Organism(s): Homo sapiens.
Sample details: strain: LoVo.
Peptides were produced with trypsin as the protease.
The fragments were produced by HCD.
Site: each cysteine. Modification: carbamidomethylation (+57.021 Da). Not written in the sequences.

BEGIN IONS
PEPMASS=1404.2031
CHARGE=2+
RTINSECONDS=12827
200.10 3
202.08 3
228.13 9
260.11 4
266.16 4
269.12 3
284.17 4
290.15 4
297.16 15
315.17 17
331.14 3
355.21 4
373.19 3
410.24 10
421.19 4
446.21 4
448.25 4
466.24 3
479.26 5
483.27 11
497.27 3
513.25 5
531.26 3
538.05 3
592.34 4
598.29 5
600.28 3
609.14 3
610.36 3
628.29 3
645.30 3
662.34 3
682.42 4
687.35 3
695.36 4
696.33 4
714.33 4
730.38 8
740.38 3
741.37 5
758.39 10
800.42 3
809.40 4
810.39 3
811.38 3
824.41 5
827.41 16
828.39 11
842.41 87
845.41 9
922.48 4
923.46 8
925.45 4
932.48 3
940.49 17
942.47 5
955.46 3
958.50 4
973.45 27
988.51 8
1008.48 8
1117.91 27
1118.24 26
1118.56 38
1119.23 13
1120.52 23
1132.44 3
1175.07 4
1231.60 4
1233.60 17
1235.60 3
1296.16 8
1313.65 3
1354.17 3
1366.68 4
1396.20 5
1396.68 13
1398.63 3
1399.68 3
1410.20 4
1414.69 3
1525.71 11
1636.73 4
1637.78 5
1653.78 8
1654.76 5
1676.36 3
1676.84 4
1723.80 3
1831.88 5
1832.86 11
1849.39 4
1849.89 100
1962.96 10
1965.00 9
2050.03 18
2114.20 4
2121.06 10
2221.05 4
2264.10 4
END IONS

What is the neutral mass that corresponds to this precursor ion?
2806.392 Da, calculated as (m/z − 1.00728) × 2.

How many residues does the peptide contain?
It has 24 residues.

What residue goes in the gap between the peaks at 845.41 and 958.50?
A difference of 113.09 is observed; it matches leucine or isoleucine (L/I), residue mass 113.08.

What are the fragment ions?
284.17 → y2 +HK
355.21 → y3 +A
483.27 → y4 +Q
598.29 → y5 +D
842.41 → y7 +PF
973.45 → y8 +M
1120.52 → y9 +F
1233.60 → y10 +L
1396.68 → y11 +Y
1525.71 → y12 +E
1653.78 → y13 +Q
1849.89 → y15 +PV
925.45 → y15^2
1962.96 → y16 +L
2050.03 → y17 +S
2121.06 → y18 +A
228.13 → b2 +LN
315.17 → b3 +S
687.35 → b6 +IMQ
758.39 → b7 +A
845.41 → b8 +S
958.50 → b9 +L
266.16 → y2-H2O
466.24 → y4-NH3
824.41 → y7-H2O
955.46 → y8-H2O
1636.73 → y13-NH3
1831.88 → y15-H2O
1832.86 → y15-NH3
297.16 → b3-H2O
410.24 → b4-H2O
740.38 → b7-H2O
741.37 → b7-NH3
827.41 → b8-H2O
828.39 → b8-NH3
940.49 → b9-H2O
200.10 → QA internal
202.08 → NS internal
260.11 → MQ internal
373.19 → IMQ internal
446.21 → NSIM internal
730.38 → PVQEYL internal

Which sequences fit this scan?
LNSIMQASLPVQEYLFMPFDQAHK
Estimated confidence: 99%

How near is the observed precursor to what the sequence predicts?
By calculation the m/z is 1404.1984, which means an error of +3.3 ppm.

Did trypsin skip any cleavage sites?
No.